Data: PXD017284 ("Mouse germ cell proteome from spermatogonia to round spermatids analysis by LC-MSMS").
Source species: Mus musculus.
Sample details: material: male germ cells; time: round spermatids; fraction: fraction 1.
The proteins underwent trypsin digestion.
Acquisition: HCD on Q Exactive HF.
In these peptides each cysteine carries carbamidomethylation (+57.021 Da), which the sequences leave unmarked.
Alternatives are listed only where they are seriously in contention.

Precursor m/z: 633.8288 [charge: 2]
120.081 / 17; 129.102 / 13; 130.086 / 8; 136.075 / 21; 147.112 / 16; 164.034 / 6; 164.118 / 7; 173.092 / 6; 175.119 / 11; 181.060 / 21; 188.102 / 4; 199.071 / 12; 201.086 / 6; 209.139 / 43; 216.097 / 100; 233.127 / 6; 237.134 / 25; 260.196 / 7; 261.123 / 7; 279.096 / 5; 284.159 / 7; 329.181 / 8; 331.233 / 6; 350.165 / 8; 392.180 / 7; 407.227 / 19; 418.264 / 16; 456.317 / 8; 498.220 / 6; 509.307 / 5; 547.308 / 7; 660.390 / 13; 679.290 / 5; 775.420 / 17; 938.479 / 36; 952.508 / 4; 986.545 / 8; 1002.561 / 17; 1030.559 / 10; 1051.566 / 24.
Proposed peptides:
- SQIYDLESALK (99%)
Modified residues: none | Theoretical neutral mass: 1265.6503 Da | Error: -5.7 ppm | Explained intensity: 56% | From protein: Cilia- and flagella-associated protein 57 (Cfap57, Q9D180) | Organism: Mus musculus | Residues whose order the peaks leave open: S1-Q2
Assigned peaks: y1-H2O = 129.102, y1-NH3 = 130.086, immonium Y = 136.075, y1 = 147.112, a2 = 188.102, b2-NH3 = 199.071, b2 = 216.097, y2 = 260.196, internal YD = 279.096, b3 = 329.181, y3 = 331.233, internal IYD = 392.180, y4 = 418.264, y5 = 547.308, y6 = 660.390, y7 = 775.420, y8 = 938.479, y9 = 1051.566